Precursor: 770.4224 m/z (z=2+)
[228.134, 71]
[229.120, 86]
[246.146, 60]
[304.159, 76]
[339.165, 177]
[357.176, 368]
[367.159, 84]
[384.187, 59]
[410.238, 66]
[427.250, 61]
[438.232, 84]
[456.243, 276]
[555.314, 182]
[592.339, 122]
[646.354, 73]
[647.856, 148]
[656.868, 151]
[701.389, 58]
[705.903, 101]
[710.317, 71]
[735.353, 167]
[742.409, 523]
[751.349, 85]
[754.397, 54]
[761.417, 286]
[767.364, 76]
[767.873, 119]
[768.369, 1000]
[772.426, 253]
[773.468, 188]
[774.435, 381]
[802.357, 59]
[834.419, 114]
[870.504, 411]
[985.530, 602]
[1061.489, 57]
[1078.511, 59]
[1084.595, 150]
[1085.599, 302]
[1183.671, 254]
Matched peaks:
| m/z | ion |
|---|---|
| 228.134 | internal VQ |
| 229.120 | b2 |
| 304.159 | y2 |
| 339.165 | b3-H2O |
| 357.176 | b3 |
| 427.250 | y7-NH3^2 |
| 438.232 | b4-H2O |
| 456.243 | b4 |
| 555.314 | b5 |
| 592.339 | y10^2 |
| 647.856 | y11-NH3^2 |
| 705.903 | y12^2 |
| 742.409 | y6 |
| 761.417 | precursor-H2O^2 |
| 870.504 | y7 |
| 985.530 | y8 |
| 1084.595 | y9 |
| 1183.671 | y10 |
Candidate sequences:
1) EVQVVDKPVIEER: very strong
Modified residues: none
Molecular formula: C67H114N18O23
Monoisotopic mass: 1538.8304 Da
Precursor error: -0.1 ppm
Share of listed intensity explained: 53%
Bonds covered: 8 of 12
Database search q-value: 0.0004
Order taken from the database: P8-E11, E12-R13

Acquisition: Sampled organism(s): Arabidopsis thaliana. Sample details: extract: IgG bead affinity purification, in-gel tryptic digest. Enzyme: trypsin. Data were collected on maXis.